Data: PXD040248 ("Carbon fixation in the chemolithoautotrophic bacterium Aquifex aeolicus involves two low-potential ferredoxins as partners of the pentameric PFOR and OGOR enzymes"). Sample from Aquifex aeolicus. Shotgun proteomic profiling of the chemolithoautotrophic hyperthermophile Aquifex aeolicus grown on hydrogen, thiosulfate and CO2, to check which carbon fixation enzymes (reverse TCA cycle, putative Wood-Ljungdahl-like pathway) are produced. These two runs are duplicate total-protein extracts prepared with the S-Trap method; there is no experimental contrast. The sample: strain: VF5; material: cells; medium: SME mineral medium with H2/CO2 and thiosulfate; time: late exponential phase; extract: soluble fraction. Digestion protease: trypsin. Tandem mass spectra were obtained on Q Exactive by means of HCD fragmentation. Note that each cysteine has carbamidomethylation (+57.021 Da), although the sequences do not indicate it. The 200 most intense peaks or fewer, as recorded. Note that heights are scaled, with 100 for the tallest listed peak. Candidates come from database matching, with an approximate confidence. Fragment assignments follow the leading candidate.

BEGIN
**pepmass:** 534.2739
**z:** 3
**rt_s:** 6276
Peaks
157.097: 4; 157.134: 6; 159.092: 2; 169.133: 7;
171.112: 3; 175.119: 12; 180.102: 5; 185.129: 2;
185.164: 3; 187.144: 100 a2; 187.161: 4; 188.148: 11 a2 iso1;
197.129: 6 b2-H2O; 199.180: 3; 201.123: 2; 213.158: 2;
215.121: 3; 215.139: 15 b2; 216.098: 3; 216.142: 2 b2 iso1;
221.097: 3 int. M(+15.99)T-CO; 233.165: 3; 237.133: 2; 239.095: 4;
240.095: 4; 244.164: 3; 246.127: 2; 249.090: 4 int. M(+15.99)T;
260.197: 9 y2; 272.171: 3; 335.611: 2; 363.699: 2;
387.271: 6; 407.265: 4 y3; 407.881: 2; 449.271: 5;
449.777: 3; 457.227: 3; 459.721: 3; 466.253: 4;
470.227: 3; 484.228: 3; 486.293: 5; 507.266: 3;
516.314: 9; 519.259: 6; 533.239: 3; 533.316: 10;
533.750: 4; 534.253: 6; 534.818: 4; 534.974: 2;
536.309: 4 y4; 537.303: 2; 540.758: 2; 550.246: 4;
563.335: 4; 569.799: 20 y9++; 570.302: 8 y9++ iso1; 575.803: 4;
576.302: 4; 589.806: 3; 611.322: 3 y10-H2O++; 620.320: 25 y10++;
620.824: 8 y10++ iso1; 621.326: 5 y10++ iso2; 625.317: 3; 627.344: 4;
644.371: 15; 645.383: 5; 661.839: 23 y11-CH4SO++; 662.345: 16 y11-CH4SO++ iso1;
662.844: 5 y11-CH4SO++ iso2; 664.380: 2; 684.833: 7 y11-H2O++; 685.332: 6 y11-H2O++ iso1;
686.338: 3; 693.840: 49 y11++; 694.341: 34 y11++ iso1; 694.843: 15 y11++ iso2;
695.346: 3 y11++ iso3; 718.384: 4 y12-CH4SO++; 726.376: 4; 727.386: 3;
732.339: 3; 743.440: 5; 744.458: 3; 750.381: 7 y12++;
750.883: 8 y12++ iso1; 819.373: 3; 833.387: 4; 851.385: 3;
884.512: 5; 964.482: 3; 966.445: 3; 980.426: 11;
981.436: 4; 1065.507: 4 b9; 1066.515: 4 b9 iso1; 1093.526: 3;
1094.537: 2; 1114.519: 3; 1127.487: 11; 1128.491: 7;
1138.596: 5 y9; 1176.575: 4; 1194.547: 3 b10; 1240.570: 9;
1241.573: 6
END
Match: TLM(+15.99)TPSRFDEFLK (secure)
PTMs: oxidation on M3; Chemical formula: C72H113N17O22S; Mass error: +2.0 ppm; Matched intensity: 57%; Bond coverage: 7 of 12; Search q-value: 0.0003; Source protein: Cytochrome c peroxidase (cpx, O66533); Location: 184-196; Protein's organism: Aquifex aeolicus; Measured neutral mass: 1599.800 Da; Order not shown by the fragments: P5-D9, L12-K13